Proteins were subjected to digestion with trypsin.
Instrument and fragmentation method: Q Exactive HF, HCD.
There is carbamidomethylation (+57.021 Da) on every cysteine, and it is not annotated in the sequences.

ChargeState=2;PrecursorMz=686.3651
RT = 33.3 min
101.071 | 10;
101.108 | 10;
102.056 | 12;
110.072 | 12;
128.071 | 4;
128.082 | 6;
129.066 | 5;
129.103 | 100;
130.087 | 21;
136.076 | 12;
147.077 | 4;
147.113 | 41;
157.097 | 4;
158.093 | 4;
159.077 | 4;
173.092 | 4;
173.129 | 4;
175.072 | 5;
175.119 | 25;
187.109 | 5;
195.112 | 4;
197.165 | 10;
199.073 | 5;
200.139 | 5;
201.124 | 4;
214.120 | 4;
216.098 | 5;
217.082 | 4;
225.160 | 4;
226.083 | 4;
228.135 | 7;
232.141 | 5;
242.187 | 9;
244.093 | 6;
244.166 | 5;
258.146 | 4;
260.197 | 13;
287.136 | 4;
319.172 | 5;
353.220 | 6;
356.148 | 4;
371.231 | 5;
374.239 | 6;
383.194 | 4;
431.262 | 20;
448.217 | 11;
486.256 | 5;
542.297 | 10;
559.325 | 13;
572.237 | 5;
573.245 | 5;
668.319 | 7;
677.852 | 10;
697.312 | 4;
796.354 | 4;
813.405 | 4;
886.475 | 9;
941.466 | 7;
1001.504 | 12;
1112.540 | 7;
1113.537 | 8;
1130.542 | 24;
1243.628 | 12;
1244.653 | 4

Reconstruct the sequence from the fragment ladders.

The precursor ion (m/z 686.3651, charge 2+) has a neutral mass of 1370.716 Da.

y series, C-terminal residue first, counted from water plus a proton (19.018):
y1 147.113: +128.095 = K
y2 260.197: +113.084 = L/I
y3 374.239: +114.042 = N
y4 431.262: +57.023 = G
y5 559.325: +128.063 = Q
y 886.475: +327.150 = a gap, left open
y 1001.504: +115.029 = D
y 1130.542: +129.038 = E
y 1243.628: +113.086 = L/I
Beyond the last y ion, up to the whole peptide (MH+): 128.09 = K

The b series goes from the N-terminus, and its starting value is a proton (1.007):
b2 242.187: +241.180 = a gap, perhaps K + L/I
b3 371.231: +129.044 = E
b4 486.256: +115.025 = D
b 813.405: +327.149 = a gap, left open
b 941.466: +128.061 = Q
b 1112.540: +171.074 = a gap, perhaps G + N
Gap between the last b ion and the whole peptide (MH+, less water): 241.17 = a gap, perhaps K + L/I

So far the sequence reads KLED[327.149]QGNLK, with masses in place of the unread parts. Mass does not tell L from I, so L stands for either.

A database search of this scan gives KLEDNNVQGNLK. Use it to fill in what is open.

327.149 Da is NNV, whose residues add up to 327.154.
The peptide's calculated mass is 1370.715 Da.

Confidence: high
Explained peaks: {"Q immonium": 101.07, "a1": 101.11, "E immonium": 102.06, "y1-H2O": 129.10, "y1-NH3": 130.09, "y1": 147.11, "internal VQ-CO": 200.14, "internal NV": 214.12, "b2-NH3": 225.16, "internal VQ": 228.14, "b2": 242.19, "y2": 260.20, "b3-H2O": 353.22, "b3": 371.23, "y3": 374.24, "y4": 431.26, "b4": 486.26, "y5-NH3": 542.30, "y5": 559.33, "prec-NH3++": 677.85, "b6-NH3": 697.31, "b7": 813.41, "y8": 886.48, "b8": 941.47, "y9": 1001.50, "b10": 1112.54, "b10 isotope": 1113.54, "y10": 1130.54, "y11": 1243.63}